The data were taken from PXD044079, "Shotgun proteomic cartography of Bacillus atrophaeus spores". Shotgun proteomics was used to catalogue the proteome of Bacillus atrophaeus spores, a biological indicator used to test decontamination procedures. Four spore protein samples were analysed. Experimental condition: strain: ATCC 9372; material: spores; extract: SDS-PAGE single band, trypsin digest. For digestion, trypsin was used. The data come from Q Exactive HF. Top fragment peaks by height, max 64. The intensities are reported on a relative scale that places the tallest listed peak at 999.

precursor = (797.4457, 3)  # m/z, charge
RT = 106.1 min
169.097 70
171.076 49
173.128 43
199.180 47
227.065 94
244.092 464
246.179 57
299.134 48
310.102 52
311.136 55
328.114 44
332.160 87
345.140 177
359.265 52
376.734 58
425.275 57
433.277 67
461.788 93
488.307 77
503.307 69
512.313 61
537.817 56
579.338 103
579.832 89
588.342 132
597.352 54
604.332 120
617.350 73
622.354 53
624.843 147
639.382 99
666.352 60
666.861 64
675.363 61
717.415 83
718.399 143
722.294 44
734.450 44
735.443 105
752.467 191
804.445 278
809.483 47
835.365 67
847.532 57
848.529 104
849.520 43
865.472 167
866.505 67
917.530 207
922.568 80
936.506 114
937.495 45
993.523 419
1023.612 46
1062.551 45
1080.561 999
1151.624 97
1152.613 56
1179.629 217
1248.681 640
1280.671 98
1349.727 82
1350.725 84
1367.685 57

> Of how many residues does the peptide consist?
23 residues in total.

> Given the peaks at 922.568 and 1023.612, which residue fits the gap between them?
Spacing 101.044 -> threonine (T), residue mass 101.048.

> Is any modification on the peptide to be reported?
No.

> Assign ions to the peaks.
246.179 = y2 | 359.265 = y3 | 488.307 = y4 | 617.350 = y5 | 718.399 = y6 | 865.472 = y7 | 936.506 = y8 | 993.523 = y9 | 1080.561 = y10 | 1179.629 = y11 | 1280.671 = y12 | 1367.685 = y13 | 639.382 = b6 | 752.467 = b7 | 376.734 = b7++ | 433.277 = b8++ | 922.568 = b9 | 461.788 = b9++ | 1023.612 = b10 | 512.313 = b10++ | 1062.551 = y10-H2O | 675.363 = y13-H2O++ | 622.354 = b6-NH3 | 734.450 = b7-H2O | 735.443 = b7-NH3 | 847.532 = b8-H2O | 848.529 = b8-NH3 | 503.307 = b10-H2O++ | 597.352 = b12-H2O++ | 425.275 = int PTIL

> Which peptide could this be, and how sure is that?
QAKPTILIGTSTVSGAFTEEIVK [confident]

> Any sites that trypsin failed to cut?
No missed sites.

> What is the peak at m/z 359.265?
For m/z 359.265, the assignment is y3: the last 3 residues (IVK), charge 1+.

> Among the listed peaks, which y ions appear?
y2, y3, y4, y5, y6, y7, y8, y9, y10, y11, y12 and y13.

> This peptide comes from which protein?
Malate dehydrogenase (BATR1942_12745, A0ABM5M063), residues 385 to 407.